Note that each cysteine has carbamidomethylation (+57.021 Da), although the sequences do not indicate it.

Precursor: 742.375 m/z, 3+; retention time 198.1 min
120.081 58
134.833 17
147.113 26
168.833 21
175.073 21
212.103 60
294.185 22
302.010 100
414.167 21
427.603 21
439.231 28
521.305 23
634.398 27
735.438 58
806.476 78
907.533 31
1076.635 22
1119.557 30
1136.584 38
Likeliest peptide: DSPNVQTSFLDNTATLNIFK (prob. 90%)
PTMs: none
Molecular formula: C98H153N25O34
Explained peaks:
ion	m/z
y7	806.48
int(PN)	212.10
imm F	120.08
y6	735.44
y10	1136.58
y8	907.53
y10-NH3	1119.56
int(PNVQ)	439.23
y5	634.40
y1	147.11
y4	521.31
y2	294.19
b4	414.17
a2	175.07

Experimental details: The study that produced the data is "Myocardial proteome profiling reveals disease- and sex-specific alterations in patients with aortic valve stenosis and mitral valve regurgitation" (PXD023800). In terms of species, the sample is from Homo sapiens. Digestion: trypsin. Fragmentation type: HCD.